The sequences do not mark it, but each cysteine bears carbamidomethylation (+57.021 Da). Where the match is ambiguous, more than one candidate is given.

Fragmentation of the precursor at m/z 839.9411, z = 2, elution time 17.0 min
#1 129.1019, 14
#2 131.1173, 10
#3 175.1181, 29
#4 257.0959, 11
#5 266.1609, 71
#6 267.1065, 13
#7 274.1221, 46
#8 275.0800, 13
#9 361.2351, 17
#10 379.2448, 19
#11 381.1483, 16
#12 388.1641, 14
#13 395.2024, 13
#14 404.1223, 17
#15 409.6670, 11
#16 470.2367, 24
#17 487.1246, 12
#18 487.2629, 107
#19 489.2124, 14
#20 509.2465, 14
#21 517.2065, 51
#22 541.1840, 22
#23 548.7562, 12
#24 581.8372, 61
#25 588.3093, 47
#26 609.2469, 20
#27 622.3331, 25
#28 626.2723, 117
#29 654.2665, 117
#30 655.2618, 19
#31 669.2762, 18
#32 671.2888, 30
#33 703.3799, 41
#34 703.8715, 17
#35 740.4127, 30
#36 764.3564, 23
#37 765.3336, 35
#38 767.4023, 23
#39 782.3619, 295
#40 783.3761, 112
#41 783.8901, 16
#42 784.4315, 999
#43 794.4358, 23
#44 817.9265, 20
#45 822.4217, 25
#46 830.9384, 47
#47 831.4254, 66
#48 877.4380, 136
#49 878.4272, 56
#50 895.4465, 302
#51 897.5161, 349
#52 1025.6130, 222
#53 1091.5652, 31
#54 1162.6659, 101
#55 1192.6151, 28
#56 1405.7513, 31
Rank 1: LCNEHKIPVTPSGAR
Confidence: high, 99%
Not ruled out: -
Modifications: only the fixed ones
Monoisotopic mass: 1677.8621 Da
Precursor mass error: +3.3 ppm
Explained intensity: 88%
Cleavages seen: 9 of 14
From protein: Glycolate oxidase, subunit GlcD (ANACAC_01345, B0MCQ3)
Position in protein: 66-80
Organism: Anaerostipes caccae
Neutral mass: 1677.868 Da
Interpreted peaks:
m/z 175.1181: y1
m/z 266.1609: int HK
m/z 267.1065: int EH
m/z 274.1221: b2
m/z 275.0800: int CN
m/z 379.2448: int HKI
m/z 381.1483: int NEH
m/z 388.1641: b3
m/z 395.2024: int EHK
m/z 404.1223: int CNE
m/z 470.2367: y5-NH3
m/z 487.2629: y5
m/z 489.2124: a4
m/z 509.2465: int NEHK
m/z 517.2065: b4
m/z 541.1840: int CNEH
m/z 581.8372: y11 2+
m/z 588.3093: y6
m/z 626.2723: a5
m/z 654.2665: b5
m/z 703.3799: y13 2+
m/z 764.3564: b6-H2O
m/z 765.3336: b6-NH3
m/z 767.4023: y8-NH3
m/z 782.3619: b6
m/z 784.4315: y8
m/z 830.9384: precursor-H2O 2+
m/z 831.4254: precursor-NH3 2+
m/z 877.4380: b7-H2O
m/z 895.4465: b7
m/z 897.5161: y9
m/z 1025.6130: y10
m/z 1091.5652: b9
m/z 1162.6659: y11
m/z 1192.6151: b10
m/z 1405.7513: y13

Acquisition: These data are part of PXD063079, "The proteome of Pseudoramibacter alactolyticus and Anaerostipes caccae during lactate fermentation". Species listed for the study: Anaerostipes caccae and Pseudoramibacter alactolyticus. Experimental condition: material: cells; time: mid-exponential phase. Cleaved with trypsin. Recorded with HCD fragmentation (instrument: Q Exactive).